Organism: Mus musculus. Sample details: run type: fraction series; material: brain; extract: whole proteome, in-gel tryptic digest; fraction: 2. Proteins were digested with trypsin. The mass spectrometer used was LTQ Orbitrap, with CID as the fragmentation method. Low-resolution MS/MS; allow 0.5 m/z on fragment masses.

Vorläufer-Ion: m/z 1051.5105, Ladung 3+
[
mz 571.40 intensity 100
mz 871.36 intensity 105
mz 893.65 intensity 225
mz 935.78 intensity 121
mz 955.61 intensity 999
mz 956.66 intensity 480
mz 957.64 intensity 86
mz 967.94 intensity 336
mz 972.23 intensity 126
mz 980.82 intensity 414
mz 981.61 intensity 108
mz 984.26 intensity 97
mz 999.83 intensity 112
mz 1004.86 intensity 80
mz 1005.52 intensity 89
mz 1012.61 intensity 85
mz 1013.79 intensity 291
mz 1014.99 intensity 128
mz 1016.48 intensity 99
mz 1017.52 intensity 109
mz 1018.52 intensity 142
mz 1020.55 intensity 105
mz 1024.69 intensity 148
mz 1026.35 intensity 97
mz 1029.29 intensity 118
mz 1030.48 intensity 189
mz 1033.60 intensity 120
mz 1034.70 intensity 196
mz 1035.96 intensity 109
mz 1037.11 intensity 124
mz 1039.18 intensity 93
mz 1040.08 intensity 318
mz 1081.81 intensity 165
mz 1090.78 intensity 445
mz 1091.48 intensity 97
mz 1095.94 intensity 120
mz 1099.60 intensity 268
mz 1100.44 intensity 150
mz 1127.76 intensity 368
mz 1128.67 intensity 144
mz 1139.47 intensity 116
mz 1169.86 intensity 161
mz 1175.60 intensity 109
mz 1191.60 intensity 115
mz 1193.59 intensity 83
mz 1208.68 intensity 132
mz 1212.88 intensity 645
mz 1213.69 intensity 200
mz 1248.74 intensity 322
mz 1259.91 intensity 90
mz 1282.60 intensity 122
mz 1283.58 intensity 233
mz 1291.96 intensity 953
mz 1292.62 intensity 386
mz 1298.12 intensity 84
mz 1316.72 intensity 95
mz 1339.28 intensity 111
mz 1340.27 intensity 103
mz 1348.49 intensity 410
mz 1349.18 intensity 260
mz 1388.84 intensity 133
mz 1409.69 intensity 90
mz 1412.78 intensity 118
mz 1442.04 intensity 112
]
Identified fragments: y9 = 955.61; y11 = 1127.76; y13 = 1283.58; y14 = 1412.78; y19++ = 980.82; y21++ = 1095.94; y23++ = 1212.88; y25++ = 1291.96; y26++ = 1348.49; b5 = 571.40; b11 = 1193.59; b16++ = 871.36; b17++ = 935.78; b19++ = 1013.79; b21++ = 1099.60; b27++ = 1388.84; y12-H2O = 1208.68; b11-H2O = 1175.60; b19-H2O++ = 1004.86; b20-H2O++ = 1040.08; b21-H2O++ = 1090.78; b26++ or y26-H2O++ = 1339.28; y9 isotope = 956.66; y11 isotope = 1128.67
Peptide matches:
1. SPSWISASM[Oxidation]TEPLEHAEGVATPPVGEVTEK (confidence 0.90)
Formula: C137H214N34O49S
Matched intensity: 56%
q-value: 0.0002
Source protein: A-kinase anchor protein 12 (Akap12, Q9WTQ5)
Protein's organism: Mus musculus
Precursor neutral mass: 3151.510 Da
Order not fixed by the main ion series: S1-W4, S6-A7, S8-M9, T10-E11, P12-A16, G18-V19, A20-T21, P22-V27, T28-K30